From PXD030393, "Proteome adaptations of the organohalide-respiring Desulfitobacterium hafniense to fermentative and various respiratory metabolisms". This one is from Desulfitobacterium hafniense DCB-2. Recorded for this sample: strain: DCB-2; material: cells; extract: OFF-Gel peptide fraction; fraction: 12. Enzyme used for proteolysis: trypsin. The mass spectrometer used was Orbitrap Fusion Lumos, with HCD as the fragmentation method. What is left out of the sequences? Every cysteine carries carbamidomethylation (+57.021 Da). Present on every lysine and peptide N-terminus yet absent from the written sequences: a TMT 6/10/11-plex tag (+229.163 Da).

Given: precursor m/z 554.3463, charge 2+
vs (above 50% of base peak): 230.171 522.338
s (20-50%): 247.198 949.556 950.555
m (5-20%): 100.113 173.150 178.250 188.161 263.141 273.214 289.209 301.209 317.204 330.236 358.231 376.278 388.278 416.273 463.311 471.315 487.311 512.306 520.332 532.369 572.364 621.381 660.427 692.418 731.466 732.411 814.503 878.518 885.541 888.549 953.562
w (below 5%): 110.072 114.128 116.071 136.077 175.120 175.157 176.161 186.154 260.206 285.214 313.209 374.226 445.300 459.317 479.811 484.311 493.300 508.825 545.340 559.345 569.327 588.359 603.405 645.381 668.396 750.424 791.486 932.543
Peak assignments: 230.171 -> tag ion; 289.209 -> a1; 317.204 -> b1; 376.278 -> y1; 388.278 -> a2; 416.273 -> b2; 445.300 -> y2-H2O; 459.317 -> a3; 463.311 -> y2; 487.311 -> b3; 520.332 -> y3; 545.340 -> precursor-H2O^2; 588.359 -> b4; 621.381 -> y4; 645.381 -> b5; 692.418 -> y5; 732.411 -> b6; 791.486 -> y6
Possible sequences:
- SVATGSK [99%]
Modifications: only the fixed ones; Calculated mass: 1106.6701 Da; Share of listed intensity explained: 34%; Bond coverage: 6 of 6; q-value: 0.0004; Protein match: Tryptophan synthase beta chain (trpB, B8FVH6); Location: 165-171; Organism: Desulfitobacterium hafniense; Observed mass: 1106.678 Da